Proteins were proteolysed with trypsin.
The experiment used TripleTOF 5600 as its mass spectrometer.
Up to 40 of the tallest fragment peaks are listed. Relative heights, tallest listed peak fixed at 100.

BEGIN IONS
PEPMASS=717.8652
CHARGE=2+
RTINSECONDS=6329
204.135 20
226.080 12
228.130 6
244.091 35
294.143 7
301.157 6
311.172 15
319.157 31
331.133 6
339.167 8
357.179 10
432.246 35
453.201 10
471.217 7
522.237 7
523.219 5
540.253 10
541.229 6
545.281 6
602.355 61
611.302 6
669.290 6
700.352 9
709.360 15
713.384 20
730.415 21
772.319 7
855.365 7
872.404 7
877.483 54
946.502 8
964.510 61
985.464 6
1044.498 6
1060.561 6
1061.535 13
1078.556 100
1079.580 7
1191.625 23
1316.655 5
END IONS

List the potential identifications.
#1 ENINSFQGLLDGK [confident]

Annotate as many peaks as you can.
- 1078.556: y10
- 602.355: y6
- 964.510: y9
- 877.483: y8
- 244.091: b2
- 432.246: y4
- 319.157: y3
- 1191.625: y11
- 730.415: y7
- 204.135: y2
- 713.384: y7-NH3
- 709.360: parent-NH3++
- 1061.535: y10-NH3
- 226.080: b2-H2O
- 357.179: b3
- 453.201: b4-H2O
- 946.502: y9-H2O
- 339.167: b3-H2O
- 872.404: b8-H2O
- 471.217: b4
- 985.464: b9-H2O
- 1060.561: y10-H2O
- 541.229: b5-NH3

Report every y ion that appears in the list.
y2, y3, y4, y6, y7, y8, y9, y10 and y11.